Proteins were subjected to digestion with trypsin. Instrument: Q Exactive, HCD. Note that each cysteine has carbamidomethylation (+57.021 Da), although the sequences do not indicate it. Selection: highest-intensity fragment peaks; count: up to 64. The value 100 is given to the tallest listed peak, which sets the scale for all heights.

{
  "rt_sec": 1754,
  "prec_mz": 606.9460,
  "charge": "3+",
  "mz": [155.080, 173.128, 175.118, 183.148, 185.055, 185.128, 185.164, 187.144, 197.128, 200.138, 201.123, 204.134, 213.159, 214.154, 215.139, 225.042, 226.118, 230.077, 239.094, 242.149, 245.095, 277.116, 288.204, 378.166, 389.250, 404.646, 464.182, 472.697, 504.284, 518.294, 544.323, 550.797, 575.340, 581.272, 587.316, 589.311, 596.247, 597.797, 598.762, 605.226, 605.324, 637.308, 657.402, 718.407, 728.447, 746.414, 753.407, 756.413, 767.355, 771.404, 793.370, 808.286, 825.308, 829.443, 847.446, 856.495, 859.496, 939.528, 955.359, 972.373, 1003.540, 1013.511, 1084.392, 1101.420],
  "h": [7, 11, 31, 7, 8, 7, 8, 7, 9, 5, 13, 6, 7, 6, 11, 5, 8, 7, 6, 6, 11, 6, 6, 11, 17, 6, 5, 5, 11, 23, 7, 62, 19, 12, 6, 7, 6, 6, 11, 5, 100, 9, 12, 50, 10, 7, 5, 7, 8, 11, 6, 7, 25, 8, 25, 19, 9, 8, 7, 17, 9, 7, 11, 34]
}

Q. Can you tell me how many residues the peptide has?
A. Its length is 15 residues.

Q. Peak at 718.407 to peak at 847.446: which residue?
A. The peaks are 129.039 apart, matching glutamate (E) with residue mass 129.043.

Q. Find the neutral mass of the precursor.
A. By the relation M = (m/z − 1.00728) × 3, M is 1817.816 Da.

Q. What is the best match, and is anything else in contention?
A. DNSQHNEFEISETLR
Match probability: 99%

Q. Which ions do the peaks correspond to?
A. internal IS-CO at 173.128; y1 at 175.118; internal TL-CO at 187.144; internal TL-H2O at 197.128; internal IS at 201.123; internal TL at 215.139; b2 at 230.077; internal EF at 277.116; y2 at 288.204; y3 at 389.250; b7-NH3²⁺ at 404.646; y4 at 518.294; y5-H2O at 587.316; y5 at 605.324; y6 at 718.407; b7-NH3 at 808.286; b7 at 825.308; y7-H2O at 829.443; y7 at 847.446; b8-NH3 at 955.359; b8 at 972.373; b9-NH3 at 1084.392; b9 at 1101.420

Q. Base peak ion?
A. At m/z 605.324: y5, corresponding to the last 5 residues (SETLR), charge 1+.

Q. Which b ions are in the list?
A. b2, b7, b8 and b9.

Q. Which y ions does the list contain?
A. y1, y2, y3, y4, y5, y6 and y7.